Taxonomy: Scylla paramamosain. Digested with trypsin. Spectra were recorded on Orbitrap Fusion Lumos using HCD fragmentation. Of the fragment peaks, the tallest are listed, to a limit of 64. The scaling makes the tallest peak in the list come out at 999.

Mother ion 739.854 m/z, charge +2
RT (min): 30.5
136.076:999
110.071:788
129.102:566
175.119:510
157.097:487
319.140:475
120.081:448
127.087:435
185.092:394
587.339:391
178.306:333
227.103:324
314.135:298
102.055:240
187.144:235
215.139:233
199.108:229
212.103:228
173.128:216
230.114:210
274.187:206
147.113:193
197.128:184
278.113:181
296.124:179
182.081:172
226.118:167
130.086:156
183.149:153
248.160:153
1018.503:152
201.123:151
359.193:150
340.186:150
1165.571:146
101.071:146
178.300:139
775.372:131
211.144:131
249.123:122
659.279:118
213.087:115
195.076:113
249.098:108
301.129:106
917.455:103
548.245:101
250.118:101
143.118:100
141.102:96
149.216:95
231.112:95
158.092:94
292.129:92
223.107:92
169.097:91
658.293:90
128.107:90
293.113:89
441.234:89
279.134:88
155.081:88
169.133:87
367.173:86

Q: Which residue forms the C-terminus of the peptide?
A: K, lysine.

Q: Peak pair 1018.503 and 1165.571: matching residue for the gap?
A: A residue mass of 147.068, that of phenylalanine (F), matches the observed gap of 147.068.

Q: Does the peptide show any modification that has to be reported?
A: No, none.

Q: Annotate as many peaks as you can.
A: 147.113 y1+ +K, 248.160 y2+ +T, 587.339 y5+ +PLE, 917.455 y8+ +SEN, 1018.503 y9+ +T, 1165.571 y10+ +F, 185.092 b2+ +SP, 314.135 b3+ +E, 129.102 y1-H2O+, 130.086 y1-NH3+, 359.193 y3-H2O+, 296.124 b3-H2O+, 157.097 a2+, 340.186 int PLE, 441.234 int PLET, 102.055 imm(E), 120.081 imm(F)

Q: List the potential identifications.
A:
#1 SPEFTSENPLETK (99%)

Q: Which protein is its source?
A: Sodium/potassium-transporting ATPase subunit alpha (O3P69_015889, A0AAW0T825), residues 275 to 287.

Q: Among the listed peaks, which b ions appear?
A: b2 and b3.

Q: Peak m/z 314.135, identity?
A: What appears at m/z 314.135 is b3+, namely the first 3 residues (SPE), charge 1+.